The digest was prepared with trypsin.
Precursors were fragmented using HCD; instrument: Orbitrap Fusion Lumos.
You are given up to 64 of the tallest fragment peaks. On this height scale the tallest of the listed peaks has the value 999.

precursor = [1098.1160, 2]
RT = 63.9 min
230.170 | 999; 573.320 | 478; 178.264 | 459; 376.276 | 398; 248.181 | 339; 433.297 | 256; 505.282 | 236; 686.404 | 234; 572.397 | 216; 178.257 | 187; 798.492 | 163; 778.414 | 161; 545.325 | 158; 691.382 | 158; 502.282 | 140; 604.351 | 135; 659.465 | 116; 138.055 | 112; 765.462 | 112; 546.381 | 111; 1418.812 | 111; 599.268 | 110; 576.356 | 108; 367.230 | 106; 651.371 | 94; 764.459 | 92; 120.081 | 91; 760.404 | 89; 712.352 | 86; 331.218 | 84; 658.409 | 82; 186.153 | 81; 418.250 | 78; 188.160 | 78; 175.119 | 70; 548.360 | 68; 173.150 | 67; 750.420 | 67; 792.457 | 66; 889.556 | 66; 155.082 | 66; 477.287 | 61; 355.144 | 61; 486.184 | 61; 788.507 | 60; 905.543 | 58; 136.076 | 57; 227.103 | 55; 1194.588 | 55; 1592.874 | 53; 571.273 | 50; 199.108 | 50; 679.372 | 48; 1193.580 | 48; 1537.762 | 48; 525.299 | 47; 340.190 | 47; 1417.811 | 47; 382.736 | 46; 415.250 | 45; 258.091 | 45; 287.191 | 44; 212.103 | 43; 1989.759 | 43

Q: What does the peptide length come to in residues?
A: 16 residues in total.

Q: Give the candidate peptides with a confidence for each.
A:
#1 [+229.1629]-GQSAIPPC[+57.0215]MILPEPVK[+229.1629] [0.98]

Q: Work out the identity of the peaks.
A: 230.170 = tag ion, 287.191 = b1, 355.144 = int. PPC[+57.0215], 376.276 = y1, 415.250 = b2, 486.184 = int. PPC[+57.0215]M, 502.282 = b3, 545.325 = a4, 572.397 = y3, 573.320 = b4, 599.268 = int. PPC[+57.0215]MI, 658.409 = a5, 686.404 = b5, 712.352 = int. PPC[+57.0215]MIL, 798.492 = y5

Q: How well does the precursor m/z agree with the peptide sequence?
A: Computed m/z 1098.1203, giving -3.9 ppm error.